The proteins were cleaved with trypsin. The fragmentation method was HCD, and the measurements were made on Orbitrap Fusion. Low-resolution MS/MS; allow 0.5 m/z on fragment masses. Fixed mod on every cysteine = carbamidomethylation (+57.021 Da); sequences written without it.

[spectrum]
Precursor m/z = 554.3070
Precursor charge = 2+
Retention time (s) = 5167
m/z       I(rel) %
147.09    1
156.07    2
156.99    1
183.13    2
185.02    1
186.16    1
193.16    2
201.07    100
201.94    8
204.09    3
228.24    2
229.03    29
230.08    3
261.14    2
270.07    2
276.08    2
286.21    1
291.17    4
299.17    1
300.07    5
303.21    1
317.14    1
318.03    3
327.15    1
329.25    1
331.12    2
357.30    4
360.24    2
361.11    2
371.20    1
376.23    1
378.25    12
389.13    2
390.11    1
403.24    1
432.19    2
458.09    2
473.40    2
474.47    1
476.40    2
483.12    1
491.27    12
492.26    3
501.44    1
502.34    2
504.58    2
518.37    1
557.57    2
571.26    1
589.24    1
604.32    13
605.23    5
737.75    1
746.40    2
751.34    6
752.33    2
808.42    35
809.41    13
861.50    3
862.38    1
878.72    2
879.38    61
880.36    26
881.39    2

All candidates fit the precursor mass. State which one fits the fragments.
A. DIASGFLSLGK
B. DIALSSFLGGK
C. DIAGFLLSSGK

DIAGFLLSSGK (C).

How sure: 0.99
Interpreted peaks: 204.09 is y2, 291.17 is y3, 378.25 is y4, 491.27 is y5, 604.32 is y6, 751.34 is y7, 808.42 is y8, 879.38 is y9, 229.03 is b2, 300.07 is b3, 360.24 is y4-H2O, 861.50 is y9-H2O, 201.07 is a2, 492.26 is y5+i, 605.23 is y6+i, 752.33 is y7+i, 809.41 is y8+i, 862.38 is y9-H2O+i, 880.36 is y9+i